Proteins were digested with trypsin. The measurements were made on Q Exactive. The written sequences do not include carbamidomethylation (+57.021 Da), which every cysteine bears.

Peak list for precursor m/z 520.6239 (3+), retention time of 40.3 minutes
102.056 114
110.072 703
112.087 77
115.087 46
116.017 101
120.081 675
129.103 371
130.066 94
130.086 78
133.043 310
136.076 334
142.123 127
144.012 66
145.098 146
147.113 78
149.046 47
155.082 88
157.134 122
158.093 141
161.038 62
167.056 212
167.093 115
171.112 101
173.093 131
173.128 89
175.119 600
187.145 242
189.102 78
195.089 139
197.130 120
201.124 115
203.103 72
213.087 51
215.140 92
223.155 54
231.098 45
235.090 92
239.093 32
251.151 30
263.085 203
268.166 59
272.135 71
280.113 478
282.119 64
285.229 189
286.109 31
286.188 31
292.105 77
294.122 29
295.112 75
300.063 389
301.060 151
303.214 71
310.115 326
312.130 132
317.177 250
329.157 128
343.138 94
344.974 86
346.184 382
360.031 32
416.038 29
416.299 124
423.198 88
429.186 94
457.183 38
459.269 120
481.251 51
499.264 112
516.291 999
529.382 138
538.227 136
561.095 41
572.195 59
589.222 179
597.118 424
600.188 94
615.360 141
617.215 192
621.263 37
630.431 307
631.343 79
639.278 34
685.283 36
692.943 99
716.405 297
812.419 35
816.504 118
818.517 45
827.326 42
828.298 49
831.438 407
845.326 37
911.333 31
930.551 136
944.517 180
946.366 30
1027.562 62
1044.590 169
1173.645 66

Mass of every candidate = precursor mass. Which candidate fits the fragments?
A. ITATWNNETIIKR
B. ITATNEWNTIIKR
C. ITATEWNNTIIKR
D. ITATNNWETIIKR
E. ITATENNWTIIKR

ITATENNWTIIKR, choice E. The number of matched b and y ions is 7 for A, 8 for B, 8 for C, 7 for D and 10 for E.

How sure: 99%
Ion assignments: 102.056 is Imm-E; 112.087 is Imm-R-NH3; 158.093 is y1-NH3; 175.119 is y1; 187.145 is a2; 197.130 is b2-H2O; 215.140 is b2; 268.166 is b3-H2O; 286.188 is y2-NH3; 303.214 is y2; 416.299 is y3; 529.382 is y4; 630.431 is y5; 816.504 is y6; 930.551 is y7; 1027.562 is y8-NH3; 1044.590 is y8; 1173.645 is y9